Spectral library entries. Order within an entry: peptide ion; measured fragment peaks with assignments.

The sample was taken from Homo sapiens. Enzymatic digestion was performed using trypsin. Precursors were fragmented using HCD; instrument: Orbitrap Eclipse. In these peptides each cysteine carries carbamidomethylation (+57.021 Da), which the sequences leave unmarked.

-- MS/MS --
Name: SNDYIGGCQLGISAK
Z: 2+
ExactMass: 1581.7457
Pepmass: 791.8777
m/z (Th)  norm. int.  Ion
1485.711  63
1103.589  303  y11
990.502  1000  y10
972.503  70
934.499  60
933.481  129  y9
720.535  56
686.327  92
668.311  52
588.373  92  y6
549.585  52
480.173  140  b4
475.286  198  y5
471.206  53
452.179  148  a4
435.152  86
317.108  659  b3
305.182  213  y3
300.083  72  b3-NH3
230.077  91  int(ND)
229.037  187
224.011  50
218.149  61  y2
202.082  168  b2
163.006  51
150.499  55
147.113  118  y1
141.268  52
136.075  102  imm Y
129.103  51  y1-H2O
How sure: confident

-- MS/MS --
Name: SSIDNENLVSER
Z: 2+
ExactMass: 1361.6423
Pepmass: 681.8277
m/z (Th)  norm. int.  Ion
1122.570  134
1121.586  205
1120.569  272
1113.943  136
1111.509  161
1083.508  214
1075.506  351  y9
1024.459  219
967.433  185
960.470  313  y8
937.506  155
910.419  272
891.470  1000
882.424  355
863.110  135
747.352  554
717.383  189  y6
654.321  122
490.256  180  y4
402.303  101
391.188  248  y3
370.036  108
304.126  124
253.119  264
242.150  154
229.030  372
212.102  101
175.119  186  y1
175.071  151  b2
166.087  191
136.076  376
136.063  219
129.102  165
120.081  152
How sure: confident

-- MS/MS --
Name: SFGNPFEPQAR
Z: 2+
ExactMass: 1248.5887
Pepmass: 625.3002
m/z (Th)  norm. int.  Ion
1135.571  187
1064.534  317
1016.516  143
1015.484  260  y9
997.881  96
901.475  392
884.446  172
844.432  1000  y7
773.413  507
747.384  169  y6
644.375  201
600.307  157  y5
593.006  96
560.271  86
531.296  156
471.266  375  y4
442.233  99
422.718  199  y7++
361.149  99
292.129  169  b3
267.116  108
235.108  288  b2
234.378  83
229.042  151
229.017  188
210.312  87
209.065  83
207.114  527  a2
187.144  104
185.129  152
181.096  138
175.119  211  y1
173.128  79
171.113  95
157.133  227
136.076  814
129.102  202
120.081  165  imm F
How sure: confident